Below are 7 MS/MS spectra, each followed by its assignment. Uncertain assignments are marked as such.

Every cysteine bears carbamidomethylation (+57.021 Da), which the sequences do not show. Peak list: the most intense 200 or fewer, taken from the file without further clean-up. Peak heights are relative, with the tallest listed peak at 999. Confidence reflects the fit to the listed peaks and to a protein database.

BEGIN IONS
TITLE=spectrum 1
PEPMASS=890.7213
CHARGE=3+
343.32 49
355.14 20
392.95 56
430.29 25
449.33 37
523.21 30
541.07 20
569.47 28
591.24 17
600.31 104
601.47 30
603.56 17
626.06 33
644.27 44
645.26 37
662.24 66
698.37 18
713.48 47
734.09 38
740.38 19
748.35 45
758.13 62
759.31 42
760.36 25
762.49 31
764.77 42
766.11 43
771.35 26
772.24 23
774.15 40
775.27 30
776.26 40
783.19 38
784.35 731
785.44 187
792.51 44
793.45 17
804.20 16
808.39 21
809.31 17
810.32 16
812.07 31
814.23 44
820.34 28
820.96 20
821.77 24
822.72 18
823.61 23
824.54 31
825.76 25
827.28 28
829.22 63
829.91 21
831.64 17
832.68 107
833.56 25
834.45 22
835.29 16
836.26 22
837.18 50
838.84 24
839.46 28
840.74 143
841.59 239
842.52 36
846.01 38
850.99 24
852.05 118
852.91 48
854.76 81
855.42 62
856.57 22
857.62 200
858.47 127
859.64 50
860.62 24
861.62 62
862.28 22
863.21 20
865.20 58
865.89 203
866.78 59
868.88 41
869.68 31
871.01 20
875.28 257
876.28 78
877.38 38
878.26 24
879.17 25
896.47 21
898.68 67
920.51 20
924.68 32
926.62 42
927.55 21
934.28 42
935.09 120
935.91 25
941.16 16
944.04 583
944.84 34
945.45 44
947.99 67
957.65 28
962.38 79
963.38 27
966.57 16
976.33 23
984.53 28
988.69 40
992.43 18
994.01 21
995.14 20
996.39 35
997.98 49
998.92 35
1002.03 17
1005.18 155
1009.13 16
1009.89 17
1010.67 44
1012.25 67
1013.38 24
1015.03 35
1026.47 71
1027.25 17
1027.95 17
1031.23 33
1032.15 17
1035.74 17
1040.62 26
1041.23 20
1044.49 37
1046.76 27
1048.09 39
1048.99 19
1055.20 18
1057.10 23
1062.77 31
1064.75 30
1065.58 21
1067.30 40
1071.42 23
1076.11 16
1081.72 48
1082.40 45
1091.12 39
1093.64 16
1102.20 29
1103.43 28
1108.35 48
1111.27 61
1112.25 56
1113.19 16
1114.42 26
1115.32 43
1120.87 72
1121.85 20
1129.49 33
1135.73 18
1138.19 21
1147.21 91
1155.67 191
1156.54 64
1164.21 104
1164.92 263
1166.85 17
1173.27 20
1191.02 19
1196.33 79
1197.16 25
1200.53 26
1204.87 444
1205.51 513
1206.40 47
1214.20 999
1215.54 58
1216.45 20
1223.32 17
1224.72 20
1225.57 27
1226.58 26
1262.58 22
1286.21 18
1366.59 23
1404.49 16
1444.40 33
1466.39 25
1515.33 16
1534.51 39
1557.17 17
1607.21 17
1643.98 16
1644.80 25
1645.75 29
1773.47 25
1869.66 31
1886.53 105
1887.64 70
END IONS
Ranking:
#1 TSGDETANVSS[Phospho]PSMAEELPEQSVPK	0.90
#2 TSGDETANVSSPS[Phospho]MAEELPEQSVPK	0.05
Too few site-determining ions to place the modification firmly.
Modifications: phosphorylation on S11
Precursor neutral mass: 2669.142 Da
Assigned peaks, taking the likeliest candidate:
y4 430.29
b7 662.24
y14^2+ 771.35
b8 776.26
y7 784.35
y7 iso1 785.44
y15^2+ 854.76
b9 875.28
b9 iso1 876.28
b18-H2O^2+ 935.09
b18^2+ 944.04
b10 962.38
b10 iso1 963.38
y18^2+ 1005.18
y9 1026.47
y21-NH3^2+ 1147.21
y21^2+ or y10 1155.67
y22-H3PO4^2+ or b22^2+ 1164.21
b23-H2O^2+ 1204.87
b23^2+ 1214.20
b13-H3PO4 1215.54
b13-H3PO4 iso1 1216.45
b14 1444.40
b18 1886.53
b18 iso1 1887.64

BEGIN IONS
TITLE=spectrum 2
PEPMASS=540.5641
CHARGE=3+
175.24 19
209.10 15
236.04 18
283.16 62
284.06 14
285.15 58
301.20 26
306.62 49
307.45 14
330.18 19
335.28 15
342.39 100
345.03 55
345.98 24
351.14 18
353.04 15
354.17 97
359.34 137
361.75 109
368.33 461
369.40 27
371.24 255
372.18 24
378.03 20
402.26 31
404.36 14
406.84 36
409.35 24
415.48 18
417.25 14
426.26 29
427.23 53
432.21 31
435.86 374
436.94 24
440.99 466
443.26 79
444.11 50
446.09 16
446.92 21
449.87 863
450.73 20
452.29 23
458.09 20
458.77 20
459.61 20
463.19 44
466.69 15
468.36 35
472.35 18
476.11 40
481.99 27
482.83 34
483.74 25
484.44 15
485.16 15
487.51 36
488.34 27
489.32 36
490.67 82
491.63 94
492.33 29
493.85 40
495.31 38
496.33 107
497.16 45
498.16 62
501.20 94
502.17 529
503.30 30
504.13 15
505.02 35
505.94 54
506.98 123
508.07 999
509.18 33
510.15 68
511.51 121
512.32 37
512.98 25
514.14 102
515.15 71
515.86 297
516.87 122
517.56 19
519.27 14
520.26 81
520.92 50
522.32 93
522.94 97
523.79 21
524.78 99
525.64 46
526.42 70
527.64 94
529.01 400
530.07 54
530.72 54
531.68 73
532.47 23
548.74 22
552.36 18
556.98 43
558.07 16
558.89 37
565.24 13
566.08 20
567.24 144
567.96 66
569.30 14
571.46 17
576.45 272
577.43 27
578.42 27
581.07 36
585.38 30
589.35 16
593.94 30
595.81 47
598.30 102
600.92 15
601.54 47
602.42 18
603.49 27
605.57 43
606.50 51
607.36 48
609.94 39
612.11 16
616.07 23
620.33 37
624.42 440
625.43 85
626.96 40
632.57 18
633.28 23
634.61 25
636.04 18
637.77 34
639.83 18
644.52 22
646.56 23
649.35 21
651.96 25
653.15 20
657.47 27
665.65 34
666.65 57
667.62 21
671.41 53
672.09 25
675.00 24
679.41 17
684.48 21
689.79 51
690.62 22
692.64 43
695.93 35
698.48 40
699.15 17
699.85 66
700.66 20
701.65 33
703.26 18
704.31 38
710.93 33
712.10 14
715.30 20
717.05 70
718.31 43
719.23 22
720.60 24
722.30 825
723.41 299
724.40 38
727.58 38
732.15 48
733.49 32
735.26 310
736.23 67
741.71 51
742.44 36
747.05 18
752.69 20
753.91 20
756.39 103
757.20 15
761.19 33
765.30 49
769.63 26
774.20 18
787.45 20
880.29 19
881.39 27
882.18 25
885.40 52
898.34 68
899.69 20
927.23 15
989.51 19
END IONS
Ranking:
#1 HSQMNHYPSS[Phospho]PVR	0.90
#2 HSQMNHYPS[Phospho]SPVR	0.10
Too few site-determining ions to place the modification firmly.
Modifications: phosphorylation on S10
Precursor neutral mass: 1618.670 Da
Assigned peaks, taking the likeliest candidate:
y3-NH3 354.17
b6-H2O^2+ 359.34
y6^2+ or b9^3+ 361.75
b6^2+ 368.33
y3 371.24
y3 iso1 372.18
b7^2+ 449.87
precursor-H3PO4^3+ 508.07
y4-H2O or y9-H3PO4^2+ 520.26
b10-H3PO4^2+ 576.45
b5 598.30
y6 722.30
b6 735.26
b6 iso1 736.23
y7 885.40
b7 898.34

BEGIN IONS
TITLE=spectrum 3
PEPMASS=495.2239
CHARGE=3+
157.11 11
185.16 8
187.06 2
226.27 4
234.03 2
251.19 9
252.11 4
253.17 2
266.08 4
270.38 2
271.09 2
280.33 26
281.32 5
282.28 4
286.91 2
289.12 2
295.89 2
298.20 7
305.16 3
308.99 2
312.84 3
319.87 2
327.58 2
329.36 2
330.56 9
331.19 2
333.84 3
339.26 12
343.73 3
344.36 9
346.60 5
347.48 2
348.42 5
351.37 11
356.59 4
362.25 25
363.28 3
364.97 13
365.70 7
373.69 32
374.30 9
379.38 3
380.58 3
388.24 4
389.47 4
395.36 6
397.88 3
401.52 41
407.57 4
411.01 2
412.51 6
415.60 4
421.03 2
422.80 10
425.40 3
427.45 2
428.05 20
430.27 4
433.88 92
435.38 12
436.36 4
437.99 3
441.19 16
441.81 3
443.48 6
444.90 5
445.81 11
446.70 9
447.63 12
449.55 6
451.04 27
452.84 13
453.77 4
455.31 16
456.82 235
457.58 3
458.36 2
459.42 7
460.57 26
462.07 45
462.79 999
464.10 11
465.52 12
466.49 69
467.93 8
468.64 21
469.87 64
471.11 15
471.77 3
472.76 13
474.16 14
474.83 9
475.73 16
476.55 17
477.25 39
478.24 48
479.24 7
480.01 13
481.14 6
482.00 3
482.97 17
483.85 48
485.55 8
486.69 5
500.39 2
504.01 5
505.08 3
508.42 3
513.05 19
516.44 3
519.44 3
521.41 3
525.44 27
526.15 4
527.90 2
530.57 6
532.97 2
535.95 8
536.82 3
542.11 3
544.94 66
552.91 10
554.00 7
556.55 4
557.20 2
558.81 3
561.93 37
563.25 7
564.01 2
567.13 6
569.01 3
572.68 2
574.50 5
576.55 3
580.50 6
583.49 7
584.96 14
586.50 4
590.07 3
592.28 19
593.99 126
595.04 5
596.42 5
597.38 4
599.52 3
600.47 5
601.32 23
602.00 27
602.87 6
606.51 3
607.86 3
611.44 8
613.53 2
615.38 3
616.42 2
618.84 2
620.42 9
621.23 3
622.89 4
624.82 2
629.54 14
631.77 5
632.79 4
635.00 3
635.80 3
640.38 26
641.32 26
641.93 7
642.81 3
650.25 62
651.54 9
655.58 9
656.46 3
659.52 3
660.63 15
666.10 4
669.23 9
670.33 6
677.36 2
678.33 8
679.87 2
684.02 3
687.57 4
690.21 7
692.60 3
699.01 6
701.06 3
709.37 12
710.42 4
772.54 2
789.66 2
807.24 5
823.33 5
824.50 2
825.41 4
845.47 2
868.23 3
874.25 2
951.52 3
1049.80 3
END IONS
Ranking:
#1 SPLHKNS[Phospho]YDGTGK	0.99
Modifications: phosphorylation on S7
Precursor neutral mass: 1482.650 Da
Assigned peaks:
b3-H2O 280.33
y4 362.25
y4 iso1 363.28
b7-H3PO4^2+ 373.69
y12-H3PO4^3+ or y11^3+ 433.88
precursor-H3PO4^3+ 462.79
y12^3+ 466.49
y5 477.25
y9^2+ 525.44
y10-H3PO4^2+ 544.94
b9^2+ 561.93
y10^2+ 593.99
y11-H3PO4^2+ 601.32
y6 640.38

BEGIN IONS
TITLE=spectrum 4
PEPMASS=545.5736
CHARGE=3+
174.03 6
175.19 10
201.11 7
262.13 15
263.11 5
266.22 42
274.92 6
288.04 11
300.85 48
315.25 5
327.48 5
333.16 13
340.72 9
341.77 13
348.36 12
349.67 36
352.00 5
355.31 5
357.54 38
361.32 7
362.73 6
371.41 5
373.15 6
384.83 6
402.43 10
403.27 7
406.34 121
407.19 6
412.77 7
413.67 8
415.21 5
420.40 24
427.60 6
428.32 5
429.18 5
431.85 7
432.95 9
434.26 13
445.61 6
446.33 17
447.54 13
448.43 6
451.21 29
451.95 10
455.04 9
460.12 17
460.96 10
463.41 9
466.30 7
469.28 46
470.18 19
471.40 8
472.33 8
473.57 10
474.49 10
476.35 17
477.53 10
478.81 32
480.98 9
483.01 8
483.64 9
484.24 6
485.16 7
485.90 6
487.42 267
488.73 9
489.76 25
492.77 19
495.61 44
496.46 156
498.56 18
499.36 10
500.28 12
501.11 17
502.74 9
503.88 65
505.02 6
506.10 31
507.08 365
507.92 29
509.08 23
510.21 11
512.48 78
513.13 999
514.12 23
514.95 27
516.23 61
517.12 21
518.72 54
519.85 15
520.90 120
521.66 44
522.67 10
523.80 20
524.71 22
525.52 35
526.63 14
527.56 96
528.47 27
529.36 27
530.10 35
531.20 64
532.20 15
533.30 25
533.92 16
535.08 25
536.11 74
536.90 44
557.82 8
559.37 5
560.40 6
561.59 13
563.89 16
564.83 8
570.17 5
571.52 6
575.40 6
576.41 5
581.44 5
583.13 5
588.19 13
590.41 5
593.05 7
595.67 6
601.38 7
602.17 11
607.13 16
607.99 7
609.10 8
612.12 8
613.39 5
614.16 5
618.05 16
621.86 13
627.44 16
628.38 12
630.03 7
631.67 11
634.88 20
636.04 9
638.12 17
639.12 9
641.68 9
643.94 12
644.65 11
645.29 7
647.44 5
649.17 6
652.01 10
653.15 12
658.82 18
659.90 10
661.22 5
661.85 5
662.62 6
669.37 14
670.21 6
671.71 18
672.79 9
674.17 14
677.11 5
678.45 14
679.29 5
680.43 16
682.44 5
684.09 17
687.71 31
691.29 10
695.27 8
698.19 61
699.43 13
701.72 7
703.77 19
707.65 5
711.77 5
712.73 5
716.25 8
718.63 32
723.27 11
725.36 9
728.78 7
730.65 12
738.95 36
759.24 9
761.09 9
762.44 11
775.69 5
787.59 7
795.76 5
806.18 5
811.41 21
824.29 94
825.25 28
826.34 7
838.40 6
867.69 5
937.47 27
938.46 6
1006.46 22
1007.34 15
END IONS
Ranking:
#1 HELEEGELS[Phospho]PTASR	0.99
Modifications: phosphorylation on S9
Precursor neutral mass: 1633.699 Da
Assigned peaks:
y7^2+ 406.34
b8^2+ 469.28
b9-H3PO4^2+ 503.88
precursor-H3PO4^3+ 513.13
y5 531.20
y5 iso1 532.20
y6 698.19
y7 811.41
b7 824.29
b7 iso1 825.25
b8 937.47
b8 iso1 938.46
b9-H3PO4 1006.46
b9-H3PO4 iso1 1007.34

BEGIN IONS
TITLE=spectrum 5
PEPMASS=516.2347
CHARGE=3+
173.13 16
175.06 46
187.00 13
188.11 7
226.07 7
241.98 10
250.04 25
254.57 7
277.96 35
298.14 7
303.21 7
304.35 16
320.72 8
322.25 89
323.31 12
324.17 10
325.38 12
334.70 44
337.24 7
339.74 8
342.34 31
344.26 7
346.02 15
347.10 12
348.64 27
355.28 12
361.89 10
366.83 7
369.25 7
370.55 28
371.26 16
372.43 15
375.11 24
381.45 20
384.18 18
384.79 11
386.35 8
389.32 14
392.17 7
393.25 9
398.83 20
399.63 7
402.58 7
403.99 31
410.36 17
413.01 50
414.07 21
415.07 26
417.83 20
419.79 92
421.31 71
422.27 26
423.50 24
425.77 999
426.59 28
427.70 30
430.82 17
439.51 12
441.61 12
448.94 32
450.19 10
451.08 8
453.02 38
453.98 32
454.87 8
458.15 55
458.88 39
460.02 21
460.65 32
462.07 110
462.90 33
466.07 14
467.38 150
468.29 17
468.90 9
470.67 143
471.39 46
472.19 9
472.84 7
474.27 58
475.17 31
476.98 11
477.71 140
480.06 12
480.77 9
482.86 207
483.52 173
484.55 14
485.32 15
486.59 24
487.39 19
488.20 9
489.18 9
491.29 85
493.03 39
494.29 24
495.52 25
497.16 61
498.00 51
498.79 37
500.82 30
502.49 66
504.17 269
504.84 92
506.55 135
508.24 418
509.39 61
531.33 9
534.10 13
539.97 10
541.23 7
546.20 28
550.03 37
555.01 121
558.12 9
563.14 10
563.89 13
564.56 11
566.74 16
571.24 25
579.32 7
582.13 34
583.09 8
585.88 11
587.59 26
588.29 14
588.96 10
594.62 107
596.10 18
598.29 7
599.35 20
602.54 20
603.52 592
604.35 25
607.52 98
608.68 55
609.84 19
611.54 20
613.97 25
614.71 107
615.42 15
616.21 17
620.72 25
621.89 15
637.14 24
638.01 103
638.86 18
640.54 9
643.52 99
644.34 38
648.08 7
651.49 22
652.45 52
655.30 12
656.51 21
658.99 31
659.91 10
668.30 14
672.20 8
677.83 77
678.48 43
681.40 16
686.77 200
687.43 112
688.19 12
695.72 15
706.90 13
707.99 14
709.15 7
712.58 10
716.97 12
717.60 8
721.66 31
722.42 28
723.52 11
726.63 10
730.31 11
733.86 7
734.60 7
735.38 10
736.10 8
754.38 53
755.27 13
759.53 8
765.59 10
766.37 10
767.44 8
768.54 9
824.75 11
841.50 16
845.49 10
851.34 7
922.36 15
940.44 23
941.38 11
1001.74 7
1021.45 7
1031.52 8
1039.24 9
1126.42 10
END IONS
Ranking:
#1 SSS[Phospho]PTREDVSVFR	0.85
#2 SS[Phospho]SPTREDVSVFR	0.10
Too few site-determining ions to place the modification firmly.
Modifications: phosphorylation on S3
Precursor neutral mass: 1545.682 Da
Assigned peaks, taking the likeliest candidate:
y2 322.25
y11-H3PO4^3+ or y7^2+ 425.77
b8-H2O^2+ or b8-NH3^2+ 462.07
b8^2+ 470.67
y4-NH3 491.29
y8^2+ 504.17
y4 508.24
y4 iso1 509.39
y9^2+ or b10-H2O^2+ 555.01
y10-H2O^2+ 594.62
y10^2+ 603.52
y5 607.52
b12-H3PO4^2+ or y11-H3PO4^2+ 638.01
y11^2+ or b12^2+ 686.77
b8 940.44

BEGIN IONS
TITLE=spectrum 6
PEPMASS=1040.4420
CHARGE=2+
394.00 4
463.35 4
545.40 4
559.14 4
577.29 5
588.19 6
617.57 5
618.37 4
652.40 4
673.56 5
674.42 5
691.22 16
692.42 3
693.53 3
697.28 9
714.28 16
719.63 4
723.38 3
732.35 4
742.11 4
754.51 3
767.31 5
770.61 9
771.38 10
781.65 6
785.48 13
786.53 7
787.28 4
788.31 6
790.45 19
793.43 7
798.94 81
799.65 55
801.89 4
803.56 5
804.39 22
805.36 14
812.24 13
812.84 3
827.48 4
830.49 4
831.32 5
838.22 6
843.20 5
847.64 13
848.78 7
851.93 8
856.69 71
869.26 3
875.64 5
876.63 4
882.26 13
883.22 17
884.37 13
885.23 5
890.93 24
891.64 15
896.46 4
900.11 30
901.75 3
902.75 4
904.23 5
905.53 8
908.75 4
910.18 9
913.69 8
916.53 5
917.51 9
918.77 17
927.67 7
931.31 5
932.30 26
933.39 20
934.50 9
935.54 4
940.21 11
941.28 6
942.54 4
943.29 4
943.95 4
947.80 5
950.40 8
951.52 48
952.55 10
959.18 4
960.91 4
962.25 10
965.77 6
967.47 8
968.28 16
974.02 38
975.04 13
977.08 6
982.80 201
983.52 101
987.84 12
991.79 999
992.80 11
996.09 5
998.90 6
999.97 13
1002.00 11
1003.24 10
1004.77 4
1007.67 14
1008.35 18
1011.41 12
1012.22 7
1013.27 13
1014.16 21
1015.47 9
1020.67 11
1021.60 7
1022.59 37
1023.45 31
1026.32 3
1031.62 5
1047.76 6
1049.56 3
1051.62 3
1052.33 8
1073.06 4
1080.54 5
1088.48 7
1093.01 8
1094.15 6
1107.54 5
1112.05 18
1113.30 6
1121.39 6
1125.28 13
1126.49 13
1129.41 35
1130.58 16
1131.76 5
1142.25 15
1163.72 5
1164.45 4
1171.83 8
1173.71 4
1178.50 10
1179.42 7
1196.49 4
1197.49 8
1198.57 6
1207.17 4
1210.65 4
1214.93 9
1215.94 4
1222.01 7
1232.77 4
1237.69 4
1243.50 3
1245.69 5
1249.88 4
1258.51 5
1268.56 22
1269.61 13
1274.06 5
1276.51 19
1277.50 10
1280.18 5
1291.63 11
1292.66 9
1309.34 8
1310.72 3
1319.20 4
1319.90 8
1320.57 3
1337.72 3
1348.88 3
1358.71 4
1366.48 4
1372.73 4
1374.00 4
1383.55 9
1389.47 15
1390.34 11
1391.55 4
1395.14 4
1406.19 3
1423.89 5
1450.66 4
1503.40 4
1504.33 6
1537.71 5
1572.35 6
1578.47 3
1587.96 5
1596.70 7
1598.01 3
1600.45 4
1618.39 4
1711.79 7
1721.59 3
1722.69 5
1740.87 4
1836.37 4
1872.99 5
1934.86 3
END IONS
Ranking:
#1 SNS[Phospho]DGRDAFVFLNNSNDK	0.80
#2 S[Phospho]NSDGRDAFVFLNNSNDK	0.20
Too few site-determining ions to place the modification firmly.
Precursor neutral mass: 2078.869 Da
Assigned peaks, taking the likeliest candidate:
b7-H3PO4 714.28
y14^2+ 798.94
y7 804.39
y7 iso1 805.36
y15^2+ 856.69
y16-H3PO4^2+ 890.93
b9-H3PO4 932.30
y8 951.52
y8 iso1 952.55
precursor-H3PO4^2+ 991.79
b10 1129.41
b10 iso1 1130.58
y11 1268.56
y11 iso1 1269.61

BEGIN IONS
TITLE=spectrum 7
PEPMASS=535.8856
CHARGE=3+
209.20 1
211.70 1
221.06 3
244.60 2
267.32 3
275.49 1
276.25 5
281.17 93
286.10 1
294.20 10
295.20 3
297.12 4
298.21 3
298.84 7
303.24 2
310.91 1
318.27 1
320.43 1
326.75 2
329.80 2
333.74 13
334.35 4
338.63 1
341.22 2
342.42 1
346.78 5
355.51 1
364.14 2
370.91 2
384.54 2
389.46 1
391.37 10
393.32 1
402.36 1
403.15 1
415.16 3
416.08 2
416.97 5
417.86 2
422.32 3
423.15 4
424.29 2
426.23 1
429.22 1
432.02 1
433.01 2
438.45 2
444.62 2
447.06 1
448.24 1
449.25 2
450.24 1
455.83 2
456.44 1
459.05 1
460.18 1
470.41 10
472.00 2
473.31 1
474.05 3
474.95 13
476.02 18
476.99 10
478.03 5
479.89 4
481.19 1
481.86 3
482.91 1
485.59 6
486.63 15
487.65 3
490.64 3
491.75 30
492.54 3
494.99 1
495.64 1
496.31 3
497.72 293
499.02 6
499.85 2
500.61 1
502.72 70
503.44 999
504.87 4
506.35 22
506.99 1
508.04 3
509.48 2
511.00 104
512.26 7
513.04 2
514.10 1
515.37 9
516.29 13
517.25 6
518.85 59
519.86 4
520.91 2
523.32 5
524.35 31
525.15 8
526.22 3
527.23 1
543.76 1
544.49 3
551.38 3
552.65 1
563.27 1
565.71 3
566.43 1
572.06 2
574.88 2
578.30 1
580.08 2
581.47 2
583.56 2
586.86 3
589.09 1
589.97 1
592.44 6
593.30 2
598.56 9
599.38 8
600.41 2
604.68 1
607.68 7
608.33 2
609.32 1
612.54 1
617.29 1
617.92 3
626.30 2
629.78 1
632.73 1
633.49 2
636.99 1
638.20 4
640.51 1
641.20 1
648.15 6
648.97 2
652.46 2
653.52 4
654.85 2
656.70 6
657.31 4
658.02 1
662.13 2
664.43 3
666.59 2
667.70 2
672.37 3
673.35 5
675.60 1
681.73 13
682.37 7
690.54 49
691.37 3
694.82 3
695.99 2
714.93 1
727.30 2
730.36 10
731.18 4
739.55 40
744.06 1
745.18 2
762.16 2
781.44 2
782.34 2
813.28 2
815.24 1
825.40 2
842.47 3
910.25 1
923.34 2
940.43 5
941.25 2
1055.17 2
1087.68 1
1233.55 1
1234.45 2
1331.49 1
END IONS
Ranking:
#1 KDGNNS[Phospho]EDDEFKK	0.90
Modifications: phosphorylation on S6
Precursor neutral mass: 1604.635 Da
Assigned peaks:
precursor-H3PO4^3+ 503.44
b5-H2O 511.00
y12-H3PO4^2+ 690.54
y12^2+ 739.55

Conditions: The origin of the sample is Arabidopsis thaliana. Guard cell protoplasts stopped with TCA; urea lysis, reduction/alkylation, Lys-C/trypsin digestion, phosphopeptide enrichment by HAMMOC (lactic acid-modified titania); nanoLC-MS/MS on C18, LTQ-Orbitrap, DDA top-10. The proteins were cleaved with trypsin. Instrument of acquisition: LTQ Orbitrap. Fragment tolerance: 0.5 m/z.